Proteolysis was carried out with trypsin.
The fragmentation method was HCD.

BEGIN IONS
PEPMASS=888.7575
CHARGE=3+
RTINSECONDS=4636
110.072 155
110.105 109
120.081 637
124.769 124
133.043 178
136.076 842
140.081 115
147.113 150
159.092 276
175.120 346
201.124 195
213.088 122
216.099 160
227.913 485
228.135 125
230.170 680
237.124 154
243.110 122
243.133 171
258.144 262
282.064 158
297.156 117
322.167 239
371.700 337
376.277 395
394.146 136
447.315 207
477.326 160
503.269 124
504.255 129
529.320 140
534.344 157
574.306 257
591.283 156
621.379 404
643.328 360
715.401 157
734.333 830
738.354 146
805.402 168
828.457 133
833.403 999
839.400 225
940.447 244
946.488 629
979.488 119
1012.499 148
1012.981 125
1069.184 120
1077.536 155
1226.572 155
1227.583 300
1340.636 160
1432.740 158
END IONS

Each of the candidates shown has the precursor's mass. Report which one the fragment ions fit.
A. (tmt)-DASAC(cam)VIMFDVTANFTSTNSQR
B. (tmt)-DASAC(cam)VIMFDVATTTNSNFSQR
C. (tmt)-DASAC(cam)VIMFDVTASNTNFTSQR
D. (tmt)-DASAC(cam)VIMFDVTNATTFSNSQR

Candidate D. Match counts for b and y ions: 10 for A, 9 for B, 8 for C and 13 for D.

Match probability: 0.99
Matched peaks: 120.08 -> imm F | 133.04 -> imm C(cam) | 175.12 -> y1 | 230.17 -> intact tag | 394.15 -> internal-MFD | 503.27 -> b3 | 504.26 -> y4 | 574.31 -> b4 | 591.28 -> y5 | 734.33 -> b5 | 738.35 -> y6 | 833.40 -> b6 | 839.40 -> y7 | 940.45 -> y8 | 946.49 -> b7 | 1077.54 -> b8 | 1226.57 -> y11